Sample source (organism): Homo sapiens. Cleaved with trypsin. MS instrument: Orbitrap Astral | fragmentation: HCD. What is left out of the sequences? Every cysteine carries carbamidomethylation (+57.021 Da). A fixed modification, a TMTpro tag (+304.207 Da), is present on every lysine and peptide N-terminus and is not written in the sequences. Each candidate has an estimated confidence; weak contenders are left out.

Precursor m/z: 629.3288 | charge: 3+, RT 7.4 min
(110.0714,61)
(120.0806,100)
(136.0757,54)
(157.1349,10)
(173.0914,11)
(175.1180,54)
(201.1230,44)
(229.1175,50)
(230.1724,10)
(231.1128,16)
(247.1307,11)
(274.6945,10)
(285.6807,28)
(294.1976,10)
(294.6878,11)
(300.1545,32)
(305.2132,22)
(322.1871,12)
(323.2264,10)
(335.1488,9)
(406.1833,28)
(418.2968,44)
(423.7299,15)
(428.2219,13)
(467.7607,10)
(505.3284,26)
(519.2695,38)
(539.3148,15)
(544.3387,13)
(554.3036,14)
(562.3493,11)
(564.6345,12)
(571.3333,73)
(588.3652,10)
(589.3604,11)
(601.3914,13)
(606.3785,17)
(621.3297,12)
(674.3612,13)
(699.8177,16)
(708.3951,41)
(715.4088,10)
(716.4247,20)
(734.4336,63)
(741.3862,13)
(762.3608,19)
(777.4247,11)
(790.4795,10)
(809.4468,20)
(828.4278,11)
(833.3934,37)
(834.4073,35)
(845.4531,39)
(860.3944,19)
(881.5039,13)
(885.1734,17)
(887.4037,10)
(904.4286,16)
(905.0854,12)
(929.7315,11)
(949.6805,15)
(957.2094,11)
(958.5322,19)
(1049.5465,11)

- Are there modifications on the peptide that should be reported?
  Negative.

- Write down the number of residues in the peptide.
  It contains 14 residues.

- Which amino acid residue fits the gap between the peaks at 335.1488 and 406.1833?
  The distance between the peaks is 71.0345, which fits the residue mass of alanine (A), 71.0371.

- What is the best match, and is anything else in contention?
  LSTQFTAANELACR
Confidence: 99%

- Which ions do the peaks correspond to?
  120.0806 immonium F | 175.1180 y1 | 305.2132 intact tag | 335.1488 y2 | 406.1833 y3 | 418.2968 b1 | 505.3284 b2 | 519.2695 y4 | 588.3652 b3-H2O | 606.3785 b3 | 716.4247 b4-H2O | 734.4336 b4 | 762.3608 y6 | 833.3934 y7 | 881.5039 b5 | 887.4037 y8-NH3 | 904.4286 y8

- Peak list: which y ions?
  y1, y2, y3, y4, y6, y7 and y8.

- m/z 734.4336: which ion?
  m/z 734.4336, ion b4, the first 4 residues (LSTQ), charge 1+.

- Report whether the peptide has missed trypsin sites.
  It has none.